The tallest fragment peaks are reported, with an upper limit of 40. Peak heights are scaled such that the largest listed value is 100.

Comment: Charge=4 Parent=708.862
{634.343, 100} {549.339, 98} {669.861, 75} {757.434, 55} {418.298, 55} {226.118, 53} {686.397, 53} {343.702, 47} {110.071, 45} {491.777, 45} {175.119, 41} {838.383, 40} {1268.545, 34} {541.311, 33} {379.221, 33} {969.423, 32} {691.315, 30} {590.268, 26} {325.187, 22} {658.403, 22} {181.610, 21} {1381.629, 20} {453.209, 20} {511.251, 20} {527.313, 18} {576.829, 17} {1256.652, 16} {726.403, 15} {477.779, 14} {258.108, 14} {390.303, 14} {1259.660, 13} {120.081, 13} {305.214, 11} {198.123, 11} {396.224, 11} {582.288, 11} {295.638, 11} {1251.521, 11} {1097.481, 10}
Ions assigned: 175.119 (y1), 453.209 (y3), 590.268 (y4), 295.638 (y4^2+), 691.315 (y5), 838.383 (y6), 969.423 (y7), 1097.481 (y8), 1268.545 (y10), 1381.629 (y11), 418.298 (b1), 549.339 (b2), 686.397 (b3), 343.702 (b3^2+), 757.434 (b4), 379.221 (b4^2+), 491.777 (b6^2+), 541.311 (b7^2+), 576.829 (b8^2+), 634.343 (b9^2+), 669.861 (b10^2+), 726.403 (b11^2+), 1251.521 (y10-17), 390.303 (a1), 658.403 (a3), 198.123 (internal PQ-28), 226.118 (internal PQ), 258.108 (internal ADA), 325.187 (internal PQV), 396.224 (internal APQV), 511.251 (internal PQVAD), 582.288 (internal PQVADA), 110.071 (imm H), 120.081 (imm F), 305.214 (tag ion)
Interpretation: [TMTpro]-LMHAPQVADAILGNQMFTHYDR (0.99)
Formula: C119[13C]7H195N33[15N]2O35S2; Monoisotopic mass: 2831.4172 Da; Matched intensity: 93%; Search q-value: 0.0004; Protein: Clathrin heavy chain 1 (CLTC, Q00610); Precursor neutral mass: 2831.419 Da; Cleavage: one end was not made by the enzyme

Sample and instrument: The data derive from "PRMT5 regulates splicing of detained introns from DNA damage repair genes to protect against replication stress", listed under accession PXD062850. Sample from Homo sapiens. The sample: material: Merkel cell carcinoma cells. Proteolysis was carried out with trypsin. Peptides were fragmented with HCD and the spectra were recorded on Orbitrap Eclipse.